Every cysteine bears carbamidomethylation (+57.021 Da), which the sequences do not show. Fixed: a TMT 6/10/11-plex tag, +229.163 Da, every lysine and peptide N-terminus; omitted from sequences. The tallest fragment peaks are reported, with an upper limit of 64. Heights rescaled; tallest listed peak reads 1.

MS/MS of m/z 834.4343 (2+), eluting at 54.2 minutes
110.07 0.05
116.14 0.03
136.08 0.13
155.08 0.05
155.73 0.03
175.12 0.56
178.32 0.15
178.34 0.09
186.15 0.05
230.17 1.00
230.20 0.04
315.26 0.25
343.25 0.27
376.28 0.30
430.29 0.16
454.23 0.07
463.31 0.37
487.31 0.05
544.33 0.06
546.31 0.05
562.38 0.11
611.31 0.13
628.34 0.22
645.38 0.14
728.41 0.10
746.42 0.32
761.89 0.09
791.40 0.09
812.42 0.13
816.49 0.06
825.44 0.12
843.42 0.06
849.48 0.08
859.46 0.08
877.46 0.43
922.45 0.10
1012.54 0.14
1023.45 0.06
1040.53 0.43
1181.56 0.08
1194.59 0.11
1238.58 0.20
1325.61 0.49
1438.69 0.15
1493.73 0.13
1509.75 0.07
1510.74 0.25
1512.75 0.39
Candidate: LSGGTTMYPGIADR, secure
Mods: only the fixed ones
Monoisotopic mass: 1666.8551 Da
Error: -0.7 ppm
Bonds covered: 10 of 13
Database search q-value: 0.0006
Cleavage: one end was not made by the enzyme
Annotated peaks: 136.08 imm. Y, 155.08 int. PG, 175.12 y1, 230.17 tag ion, 315.26 a1, 343.25 b1, 430.29 b2, 487.31 b3, 544.33 b4, 611.31 y6-NH3, 628.34 y6, 645.38 b5, 728.41 b6-H2O, 746.42 b6, 791.40 y7, 859.46 b7-H2O, 877.46 b7, 922.45 y8, 1012.54 a8, 1040.53 b8, 1181.56 y11, 1194.59 b10, 1238.58 y12, 1325.61 y13

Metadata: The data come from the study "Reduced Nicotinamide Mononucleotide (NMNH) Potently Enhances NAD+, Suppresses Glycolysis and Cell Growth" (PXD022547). In terms of species, the sample is from Homo sapiens. Recorded for this sample: material: cultured cells. Proteolysis was carried out with trypsin. Spectra were recorded on Orbitrap Fusion Lumos using HCD fragmentation.